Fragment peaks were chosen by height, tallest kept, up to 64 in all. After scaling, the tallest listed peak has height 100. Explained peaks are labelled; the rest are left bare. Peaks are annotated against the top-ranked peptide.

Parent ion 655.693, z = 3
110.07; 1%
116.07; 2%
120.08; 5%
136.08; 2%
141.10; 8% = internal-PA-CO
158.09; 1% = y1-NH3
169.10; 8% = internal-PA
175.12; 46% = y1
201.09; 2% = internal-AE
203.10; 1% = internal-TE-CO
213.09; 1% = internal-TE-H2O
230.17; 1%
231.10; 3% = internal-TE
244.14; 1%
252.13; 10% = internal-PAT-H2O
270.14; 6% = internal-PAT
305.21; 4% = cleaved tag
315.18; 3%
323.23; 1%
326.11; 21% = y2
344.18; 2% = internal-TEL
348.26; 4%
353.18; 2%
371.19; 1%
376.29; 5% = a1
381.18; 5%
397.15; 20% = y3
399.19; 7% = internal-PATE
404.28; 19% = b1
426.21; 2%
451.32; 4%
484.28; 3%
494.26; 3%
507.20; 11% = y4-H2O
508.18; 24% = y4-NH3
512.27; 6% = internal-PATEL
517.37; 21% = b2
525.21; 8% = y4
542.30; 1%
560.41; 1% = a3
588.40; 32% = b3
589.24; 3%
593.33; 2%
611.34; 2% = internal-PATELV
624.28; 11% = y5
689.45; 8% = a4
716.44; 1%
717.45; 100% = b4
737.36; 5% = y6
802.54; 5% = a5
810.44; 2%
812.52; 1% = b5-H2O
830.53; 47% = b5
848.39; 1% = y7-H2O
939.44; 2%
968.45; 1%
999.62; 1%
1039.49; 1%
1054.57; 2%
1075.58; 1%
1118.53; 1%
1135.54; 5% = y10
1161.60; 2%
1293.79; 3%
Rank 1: [TMTpro]-VLAELPATELVQAC[Trioxidation]R - 0.90
PTMs: a TMTpro tag on the N-terminus and trioxidation on C14; Formula: C78[13C]7H146N20[15N]2O28S; Monoisotopic mass: 1964.0573 Da; Matched intensity: 88%; Bond coverage: 11 of 14; Measured neutral mass: 1964.057 Da

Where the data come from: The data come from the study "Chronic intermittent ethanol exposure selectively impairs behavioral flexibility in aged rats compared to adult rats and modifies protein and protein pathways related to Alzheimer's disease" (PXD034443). Sample from Rattus norvegicus. Recorded for this sample: material: hippocampus; time: aged (70 weeks old at start); tmt mix: ethanol gavage and water gavage rats; fraction: 24. The sample was digested using trypsin. Note that the instrument was Q Exactive HF.